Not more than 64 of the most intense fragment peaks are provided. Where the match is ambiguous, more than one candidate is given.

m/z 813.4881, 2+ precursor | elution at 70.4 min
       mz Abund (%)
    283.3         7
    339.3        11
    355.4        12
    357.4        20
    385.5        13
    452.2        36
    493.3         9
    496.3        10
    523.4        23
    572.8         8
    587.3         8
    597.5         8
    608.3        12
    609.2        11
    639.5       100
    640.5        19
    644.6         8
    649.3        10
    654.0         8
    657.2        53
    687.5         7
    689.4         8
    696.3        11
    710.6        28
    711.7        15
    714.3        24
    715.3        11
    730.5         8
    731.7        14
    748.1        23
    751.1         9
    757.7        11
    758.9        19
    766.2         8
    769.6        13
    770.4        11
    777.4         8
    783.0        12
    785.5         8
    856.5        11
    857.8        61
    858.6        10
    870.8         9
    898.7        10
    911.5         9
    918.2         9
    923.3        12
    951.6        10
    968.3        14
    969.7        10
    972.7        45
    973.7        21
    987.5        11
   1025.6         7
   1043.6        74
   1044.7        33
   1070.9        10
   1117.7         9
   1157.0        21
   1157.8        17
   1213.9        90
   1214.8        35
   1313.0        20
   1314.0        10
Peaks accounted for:
mz,ion
357.4,y3 +PLK
639.5,y6 +PGK
710.6,y7 +A
857.8,y8 +F
972.7,y9 +D
1043.6,y10 +A
1157.0,y11 +L
1213.9,y12 +G
1313.0,y13 +V
657.2,y13(2+)
769.6,b8
339.3,y3-H2O
1025.6,y10-H2O
898.7,b9-H2O
969.7,b10-H2O
385.5,a4
640.5,y6+i
711.7,y7+i
858.6,y8+i
973.7,y9+i
1044.7,y10+i
1157.8,y11+i
1214.8,y12+i
1314.0,y13+i
Ranking:
1. LSIVGLADFAPGKPLK	firm, 99%
Molecular formula: C77H128N18O20
Error: +3.9 ppm
Intensity explained: 61%
Cleavages seen: 9 of 15
Species: Gallus gallus
Precursor neutral mass: 1624.962 Da
Stretches of unproven order: L1-I3, P11-K13, P14-K16

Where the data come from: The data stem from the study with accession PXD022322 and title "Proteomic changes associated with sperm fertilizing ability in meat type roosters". The sample is from Gallus gallus. Experimental condition: material: spermatozoa. Peptides were produced with trypsin as the protease. Which instrument? LTQ Orbitrap Velos. Fragment tolerance: 0.5 m/z.